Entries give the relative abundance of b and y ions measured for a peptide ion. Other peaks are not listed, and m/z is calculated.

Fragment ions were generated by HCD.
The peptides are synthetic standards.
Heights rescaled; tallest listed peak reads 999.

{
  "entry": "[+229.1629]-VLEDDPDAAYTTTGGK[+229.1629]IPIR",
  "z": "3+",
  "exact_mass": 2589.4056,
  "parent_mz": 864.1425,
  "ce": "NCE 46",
  "productMz": [175.119, 288.203, 329.239, 385.256, 442.323, 485.324, 498.340, 571.365, 636.896, 686.392, 718.427, 801.419, 912.619, 969.641, 1013.499, 1070.688, 1084.536, 1155.573, 1171.736, 1272.784, 1435.847, 1577.921],
  "RelativeIntensity": [290, 20, 629, 280, 300, 10, 60, 210, 20, 350, 10, 999, 20, 70, 220, 70, 50, 30, 70, 50, 20, 10],
  "label": ["y(1)+", "y(2)+", "b(1)+", "y(3)+", "b(2)+", "y(7)++", "y(4)+", "b(3)+", "y(10)++", "b(4)+", "y(11)++", "b(5)+", "y(6)+", "y(7)+", "b(7)+", "y(8)+", "b(8)+", "b(9)+", "y(9)+", "y(10)+", "y(11)+", "y(13)+"]
}

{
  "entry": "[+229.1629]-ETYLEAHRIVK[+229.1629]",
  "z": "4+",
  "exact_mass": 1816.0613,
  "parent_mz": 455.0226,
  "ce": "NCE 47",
  "productMz": [294.534, 318.213, 359.213, 372.768, 376.276, 441.298, 460.260, 475.344, 476.816, 541.338, 588.428, 597.880, 623.324, 736.408, 865.450],
  "RelativeIntensity": [20, 10, 859, 60, 280, 100, 999, 230, 180, 190, 200, 40, 270, 40, 10],
  "label": ["y(5)+++", "y(6)+++", "b(1)+", "y(4)++", "y(1)+", "y(5)++", "b(2)+", "y(2)+", "y(6)++", "y(7)++", "y(3)+", "y(8)++", "b(3)+", "b(4)+", "b(5)+"]
}

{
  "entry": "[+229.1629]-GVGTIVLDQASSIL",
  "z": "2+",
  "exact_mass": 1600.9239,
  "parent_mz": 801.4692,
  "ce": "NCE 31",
  "productMz": [245.186, 386.260, 443.282, 544.329, 618.346, 657.413, 756.482, 869.566, 984.593, 1112.651, 1183.688, 1270.720, 1357.752],
  "RelativeIntensity": [70, 40, 20, 80, 10, 569, 999, 490, 340, 110, 100, 40, 30],
  "label": ["y(2)+", "b(2)+", "b(3)+", "b(4)+", "y(6)+", "b(5)+", "b(6)+", "b(7)+", "b(8)+", "b(9)+", "b(10)+", "b(11)+", "b(12)+"]
}

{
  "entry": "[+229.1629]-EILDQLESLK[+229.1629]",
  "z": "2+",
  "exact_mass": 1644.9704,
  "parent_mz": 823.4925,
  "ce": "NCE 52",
  "productMz": [359.213, 376.276, 472.297, 489.360, 576.392, 585.381, 700.408, 705.434, 828.466, 941.551],
  "RelativeIntensity": [999, 140, 260, 40, 40, 90, 310, 10, 60, 10],
  "label": ["b(1)+", "y(1)+", "b(2)+", "y(2)+", "y(3)+", "b(3)+", "b(4)+", "y(4)+", "b(5)+", "b(6)+"]
}

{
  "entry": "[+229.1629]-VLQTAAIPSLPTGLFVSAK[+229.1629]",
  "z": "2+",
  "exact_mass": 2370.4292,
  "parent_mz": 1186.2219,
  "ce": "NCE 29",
  "productMz": [329.239, 376.276, 442.323, 447.313, 534.345, 570.381, 633.413, 671.429, 723.432, 742.466, 780.482, 813.503, 893.566, 926.587, 950.587, 1110.672, 1148.688, 1223.756, 1261.772, 1348.804, 1445.857, 1558.941, 1591.962, 1629.978, 1701.015, 1802.062, 1838.099, 1930.121],
  "RelativeIntensity": [70, 60, 70, 40, 110, 90, 40, 90, 10, 140, 50, 440, 10, 999, 30, 30, 280, 90, 30, 30, 969, 90, 10, 60, 40, 40, 10, 20],
  "label": ["b(1)+", "y(1)+", "b(2)+", "y(2)+", "y(3)+", "b(3)+", "y(4)+", "b(4)+", "y(12)++", "b(5)+", "y(5)+", "b(6)+", "y(6)+", "b(7)+", "y(7)+", "b(9)+", "y(9)+", "b(10)+", "y(10)+", "y(11)+", "y(12)+", "y(13)+", "b(14)+", "y(14)+", "y(15)+", "y(16)+", "b(16)+", "y(17)+"]
}

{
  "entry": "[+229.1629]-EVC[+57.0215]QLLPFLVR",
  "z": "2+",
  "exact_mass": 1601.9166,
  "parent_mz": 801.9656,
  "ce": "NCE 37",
  "productMz": [175.119, 274.187, 359.213, 387.271, 429.284, 458.281, 534.340, 618.312, 631.393, 744.477, 746.370, 857.561, 859.455, 972.539, 985.619, 1069.591, 1145.650, 1216.660, 1244.718, 1329.744, 1428.812],
  "RelativeIntensity": [819, 100, 999, 80, 70, 400, 40, 270, 549, 230, 819, 190, 969, 859, 170, 10, 400, 100, 390, 40, 80],
  "label": ["y(1)+", "y(2)+", "b(1)+", "y(3)+", "y(7)++", "b(2)+", "y(4)+", "b(3)+", "y(5)+", "y(6)+", "b(4)+", "y(7)+", "b(5)+", "b(6)+", "y(8)+", "b(7)+", "y(9)+", "b(8)+", "y(10)+", "b(9)+", "b(10)+"]
}